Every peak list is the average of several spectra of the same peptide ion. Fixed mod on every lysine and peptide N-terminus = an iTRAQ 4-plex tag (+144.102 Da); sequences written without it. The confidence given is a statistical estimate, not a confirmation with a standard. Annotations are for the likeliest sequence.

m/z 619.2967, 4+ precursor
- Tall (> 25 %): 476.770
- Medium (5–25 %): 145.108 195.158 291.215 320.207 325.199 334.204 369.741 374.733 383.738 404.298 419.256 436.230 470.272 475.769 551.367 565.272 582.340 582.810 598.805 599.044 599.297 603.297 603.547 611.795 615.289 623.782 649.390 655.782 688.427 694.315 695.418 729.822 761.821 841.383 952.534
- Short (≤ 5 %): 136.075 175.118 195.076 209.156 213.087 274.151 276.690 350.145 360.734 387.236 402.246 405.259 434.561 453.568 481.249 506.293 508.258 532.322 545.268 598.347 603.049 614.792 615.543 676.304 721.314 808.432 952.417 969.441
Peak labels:
- b_6++, 476.770
- b_8++, 582.810
- y_4+, 565.272
- y_5+, 694.315
- parent-CH4SO++++, 603.297
- b_3-H2O++, 325.199
- parent-CH4SO++++ iso1, 603.547
- y_6+, 841.383
- y_3+, 436.230
- y_10-CH4SO++, 623.782
- b_6+, 952.534
- y_12++, 761.821
- b_3-H2O+, 649.390
- b_3++, 334.204
- b_4++, 383.738
- b_5++, 419.256
- b_4-H2O++, 374.733
- y_12-CH4SO++, 729.822
- y_10++, 655.782
- tag ion, 145.108
- y_7+, 969.441
- int. PDH, 350.145
- imm(Y), 136.075
- y_7-NH3+, 952.417
- b_1++, 209.156
- b_10+++, 453.568
- parent-H2O++++, 614.792
- b_12+++, 545.268
- y_5-H2O+, 676.304
- y_1+, 175.118
- b_9+++, 434.561
- int. DP, 213.087
Putative peptide: KYSVADPDHGM[Oxidation]QFEEFNR, 0.99
Calculated mass: 2473.1576 Da
Matched intensity: 62%

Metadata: The sample was taken from Plasmodium falciparum. The experiment used HCD for fragmentation.